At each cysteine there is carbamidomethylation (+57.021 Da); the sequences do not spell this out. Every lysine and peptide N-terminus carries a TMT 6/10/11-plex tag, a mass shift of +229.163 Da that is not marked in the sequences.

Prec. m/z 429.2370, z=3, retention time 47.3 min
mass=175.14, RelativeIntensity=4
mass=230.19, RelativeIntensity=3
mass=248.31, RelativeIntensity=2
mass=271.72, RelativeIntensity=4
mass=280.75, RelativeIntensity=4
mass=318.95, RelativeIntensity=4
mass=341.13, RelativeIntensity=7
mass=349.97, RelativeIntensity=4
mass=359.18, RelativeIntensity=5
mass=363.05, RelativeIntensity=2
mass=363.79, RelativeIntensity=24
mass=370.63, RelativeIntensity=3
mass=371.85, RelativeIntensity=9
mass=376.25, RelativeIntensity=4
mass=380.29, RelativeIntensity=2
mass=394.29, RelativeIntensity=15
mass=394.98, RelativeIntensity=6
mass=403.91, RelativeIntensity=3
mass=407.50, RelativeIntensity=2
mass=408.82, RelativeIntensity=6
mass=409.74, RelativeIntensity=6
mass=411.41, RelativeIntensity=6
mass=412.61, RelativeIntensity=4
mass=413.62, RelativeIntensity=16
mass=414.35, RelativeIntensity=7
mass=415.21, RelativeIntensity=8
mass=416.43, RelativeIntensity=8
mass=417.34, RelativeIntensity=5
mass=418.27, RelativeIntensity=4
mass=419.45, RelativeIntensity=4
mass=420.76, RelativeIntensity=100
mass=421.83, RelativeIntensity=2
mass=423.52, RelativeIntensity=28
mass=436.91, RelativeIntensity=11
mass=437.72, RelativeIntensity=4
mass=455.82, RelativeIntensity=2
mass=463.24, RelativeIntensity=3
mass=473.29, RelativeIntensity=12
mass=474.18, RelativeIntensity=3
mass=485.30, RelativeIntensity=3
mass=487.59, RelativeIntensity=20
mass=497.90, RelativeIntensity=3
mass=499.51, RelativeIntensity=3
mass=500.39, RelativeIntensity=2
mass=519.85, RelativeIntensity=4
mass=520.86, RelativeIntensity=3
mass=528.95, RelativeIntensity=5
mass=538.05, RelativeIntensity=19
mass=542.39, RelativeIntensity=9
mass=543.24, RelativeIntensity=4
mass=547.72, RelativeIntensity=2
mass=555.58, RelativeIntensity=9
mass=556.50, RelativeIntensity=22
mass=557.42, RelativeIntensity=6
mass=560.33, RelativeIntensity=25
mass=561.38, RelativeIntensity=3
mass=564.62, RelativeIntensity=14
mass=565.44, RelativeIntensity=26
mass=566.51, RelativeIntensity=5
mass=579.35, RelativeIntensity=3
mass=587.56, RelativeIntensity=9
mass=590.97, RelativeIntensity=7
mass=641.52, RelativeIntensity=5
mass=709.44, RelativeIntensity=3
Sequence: WGPRPSSNR
Match confidence: high
Protein: Protein PRRC2C (PRRC2C, Q9Y520); Taxon: Homo sapiens
Peaks accounted for:
| m/z | ion |
|---|---|
| 175.14 | y1 |
| 376.25 | y3 |
| 463.24 | y4 |
| 560.33 | y5 |
| 473.29 | b2 |
| 363.79 | b4²⁺ |
| 556.50 | b8²⁺ |
| 542.39 | a3 |
| 423.52 | p-H2O³⁺ |
| 474.18 | b2 13C |
| 561.38 | y5 13C |

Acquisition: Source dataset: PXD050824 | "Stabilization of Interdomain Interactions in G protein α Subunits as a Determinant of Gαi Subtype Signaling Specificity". Sample origin: Homo sapiens. Proteolysis was carried out with trypsin. For these measurements the instrument was Orbitrap Fusion and fragmentation was done by CID. Low-resolution MS/MS; allow 0.5 m/z on fragment masses.